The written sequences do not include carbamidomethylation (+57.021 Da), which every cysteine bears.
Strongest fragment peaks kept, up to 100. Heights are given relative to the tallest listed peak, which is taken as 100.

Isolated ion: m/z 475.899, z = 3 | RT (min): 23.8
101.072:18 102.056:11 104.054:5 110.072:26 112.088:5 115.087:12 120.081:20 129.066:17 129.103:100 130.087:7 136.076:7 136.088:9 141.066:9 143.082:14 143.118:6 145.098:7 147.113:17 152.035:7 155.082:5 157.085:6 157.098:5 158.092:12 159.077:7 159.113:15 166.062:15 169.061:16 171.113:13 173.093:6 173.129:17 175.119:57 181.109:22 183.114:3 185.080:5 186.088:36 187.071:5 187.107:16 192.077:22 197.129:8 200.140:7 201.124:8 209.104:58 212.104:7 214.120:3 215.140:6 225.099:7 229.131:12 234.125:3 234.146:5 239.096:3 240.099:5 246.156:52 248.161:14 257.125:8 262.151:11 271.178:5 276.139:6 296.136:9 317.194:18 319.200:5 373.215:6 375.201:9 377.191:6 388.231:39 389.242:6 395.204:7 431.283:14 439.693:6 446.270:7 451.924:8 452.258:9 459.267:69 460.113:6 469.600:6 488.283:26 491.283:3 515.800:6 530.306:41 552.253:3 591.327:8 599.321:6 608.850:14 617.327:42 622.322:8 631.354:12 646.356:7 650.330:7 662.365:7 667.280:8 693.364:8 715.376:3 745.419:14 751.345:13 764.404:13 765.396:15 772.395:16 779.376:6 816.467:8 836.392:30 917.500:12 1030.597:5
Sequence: M(ox)KEFDQTAAAAAR
Match probability: 99%
Modified residues: oxidation on M1; Elemental formula: C59H96N18O21S; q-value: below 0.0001; Protein: Nicotinate-nucleotide--dimethylbenzimidazole phosphoribosyltransferase (cobT, A1B2C3); Position in protein: 1-13; Organism: Paracoccus denitrificans; Neutral mass: 1424.675 Da
Assigned peaks:
* 175.119 = y1
* 246.156 = y2
* 317.194 = y3
* 388.231 = y4
* 459.267 = y5
* 530.306 = y6
* 631.354 = y7
* 276.139 = b2
* 552.253 = b4
* 667.280 = b5
* 158.092 = y1-NH3
* 229.131 = y2-NH3
* 439.693 = b7-H2O^2
* 214.120 = internal-AAA
* 101.072 = imm(Q)
* 102.056 = imm(E)
* 104.054 = imm(M)
* 112.088 = imm(R-NH3)
* 120.081 = imm(F)
Looks chimeric with: AHSVLTAKEIEAR, charge 3, m/z 475.60; its peaks: b2 209.104, b3 296.136, y3 375.201, b4 395.204, y4 488.283, y5 617.327, y6 745.419, y9 1030.597

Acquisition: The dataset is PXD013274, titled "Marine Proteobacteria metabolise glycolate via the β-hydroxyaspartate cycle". Sample species: Paracoccus denitrificans PD1222. The proteins were cleaved with trypsin. MS used: Q Exactive.